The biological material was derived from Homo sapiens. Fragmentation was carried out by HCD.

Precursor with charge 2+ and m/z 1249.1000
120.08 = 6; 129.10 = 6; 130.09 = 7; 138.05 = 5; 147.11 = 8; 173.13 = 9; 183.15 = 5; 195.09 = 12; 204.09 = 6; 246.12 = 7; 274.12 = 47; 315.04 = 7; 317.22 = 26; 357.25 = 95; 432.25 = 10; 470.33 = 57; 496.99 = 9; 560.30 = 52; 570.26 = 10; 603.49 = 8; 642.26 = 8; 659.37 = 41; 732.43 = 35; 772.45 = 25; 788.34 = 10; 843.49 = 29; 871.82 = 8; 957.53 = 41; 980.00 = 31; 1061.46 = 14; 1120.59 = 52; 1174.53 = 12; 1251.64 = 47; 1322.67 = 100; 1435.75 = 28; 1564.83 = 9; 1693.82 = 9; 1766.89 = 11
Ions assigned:
147.11,y1 +K
317.22,y3 +GI
432.25,y4 +D
560.30,y5 +Q
659.37,y6 +V
772.45,y7 +L
843.49,y8 +A
957.53,y9 +N
1120.59,y10 +Y
1251.64,y11 +M
1322.67,y12 +A
1435.75,y13 +I
274.12,b2 +SW
1174.53,b11
129.10,y1-18
130.09,y1-17
570.26,b6-18
246.12,a2
Best match: SWLGGSSEEQIAMYNALVQDGIK via the M+1 peak, 0.90
Mods: none; Chemical formula: C109H170N28O37S; Monoisotopic mass: 2495.2002 Da; Bonds covered: 13 of 22; From protein: Interleukin-1 receptor type 1 (IL1R1, P14778); Position in protein: 462-484; Organism: Homo sapiens